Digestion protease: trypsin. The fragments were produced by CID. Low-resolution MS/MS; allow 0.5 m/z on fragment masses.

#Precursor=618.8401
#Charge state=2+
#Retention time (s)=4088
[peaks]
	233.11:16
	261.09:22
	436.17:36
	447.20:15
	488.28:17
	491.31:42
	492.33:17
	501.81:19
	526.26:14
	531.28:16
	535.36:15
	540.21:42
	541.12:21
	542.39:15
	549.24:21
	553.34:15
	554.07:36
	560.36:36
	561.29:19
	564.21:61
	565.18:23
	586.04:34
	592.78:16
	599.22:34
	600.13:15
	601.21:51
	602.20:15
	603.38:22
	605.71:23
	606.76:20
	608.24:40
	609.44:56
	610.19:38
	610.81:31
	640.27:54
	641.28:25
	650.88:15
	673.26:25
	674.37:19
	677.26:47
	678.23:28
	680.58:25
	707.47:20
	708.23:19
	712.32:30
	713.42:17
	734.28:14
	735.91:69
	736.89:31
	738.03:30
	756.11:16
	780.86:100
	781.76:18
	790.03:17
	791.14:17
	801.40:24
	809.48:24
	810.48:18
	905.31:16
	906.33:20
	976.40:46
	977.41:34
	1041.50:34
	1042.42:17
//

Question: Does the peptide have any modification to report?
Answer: The answer is no.

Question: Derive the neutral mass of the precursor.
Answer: The neutral mass is 1235.666 Da, from (m/z − 1.00728) × 2.

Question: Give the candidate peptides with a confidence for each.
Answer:
* FLADLIQFNR 0.99

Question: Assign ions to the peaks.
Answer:
m/z 436.17: y3
m/z 564.21: y4
m/z 677.26: y5
m/z 905.31: y7
m/z 976.40: y8
m/z 261.09: b2
m/z 447.20: b4
m/z 560.36: b5
m/z 673.26: b6
m/z 801.40: b7
m/z 233.11: a2
m/z 609.44: precursor-H2O^2
m/z 610.81: precursor-NH3^2
m/z 565.18: y4 13C
m/z 977.41: y8 13C

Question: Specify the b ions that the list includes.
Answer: b2, b4, b5, b6 and b7.

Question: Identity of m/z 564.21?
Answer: m/z 564.21 is identified as y4, representing the last 4 residues (QFNR), charge 1+.